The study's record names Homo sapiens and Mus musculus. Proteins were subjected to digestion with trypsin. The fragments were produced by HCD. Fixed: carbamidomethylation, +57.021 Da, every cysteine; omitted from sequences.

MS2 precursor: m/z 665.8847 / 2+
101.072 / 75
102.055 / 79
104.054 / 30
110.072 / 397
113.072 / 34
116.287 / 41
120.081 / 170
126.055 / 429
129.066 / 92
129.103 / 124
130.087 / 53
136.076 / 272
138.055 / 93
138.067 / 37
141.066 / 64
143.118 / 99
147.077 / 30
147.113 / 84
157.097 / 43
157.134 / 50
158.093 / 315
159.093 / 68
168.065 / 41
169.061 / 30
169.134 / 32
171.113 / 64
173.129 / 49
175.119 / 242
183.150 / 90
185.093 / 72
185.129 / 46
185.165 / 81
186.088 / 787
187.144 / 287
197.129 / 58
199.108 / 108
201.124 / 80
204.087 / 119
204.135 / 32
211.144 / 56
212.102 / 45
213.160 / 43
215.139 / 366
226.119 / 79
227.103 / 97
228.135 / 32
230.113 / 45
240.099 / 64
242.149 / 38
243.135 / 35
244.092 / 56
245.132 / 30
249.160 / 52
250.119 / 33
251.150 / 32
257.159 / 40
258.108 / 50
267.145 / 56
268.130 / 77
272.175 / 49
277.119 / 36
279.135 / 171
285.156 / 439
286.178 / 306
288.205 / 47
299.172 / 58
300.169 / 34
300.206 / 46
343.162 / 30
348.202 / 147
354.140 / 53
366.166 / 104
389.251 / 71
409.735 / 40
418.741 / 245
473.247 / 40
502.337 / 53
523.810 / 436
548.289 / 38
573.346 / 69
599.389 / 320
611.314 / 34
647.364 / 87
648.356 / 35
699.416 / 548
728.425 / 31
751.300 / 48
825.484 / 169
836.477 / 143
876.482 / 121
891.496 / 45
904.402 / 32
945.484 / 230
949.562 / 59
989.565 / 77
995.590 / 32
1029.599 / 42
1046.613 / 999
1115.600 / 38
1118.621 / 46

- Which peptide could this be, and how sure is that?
  NAVPLHPNTVLR
Match confidence: 99%

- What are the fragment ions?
  immonium H (110.072), int AV-CO (143.118), a2 (158.093), b2-NH3 (169.061), int VP-CO (169.134), int AV (171.113), int TV-CO (173.129), y1 (175.119), int PL-CO (183.150), int VL-CO (185.165), b2 (186.088), int VP (197.129), int TV (201.124), int PL (211.144), int PN (212.102), int VL (213.160), int LH (251.150), a3 (257.159), b3-H2O (267.145), b3-NH3 (268.130), b3 (285.156), y2 (288.205), int PLH (348.202), y7-H2O²⁺ (409.735), y7²⁺ (418.741), y9²⁺ (523.810), y10²⁺ (573.346), y6 (699.416), y7 (836.477), y8 (949.562), y9 (1046.613)

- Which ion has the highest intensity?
  m/z 1046.613 is labelled y9, which refers to the last 9 residues (PLHPNTVLR), charge 1+.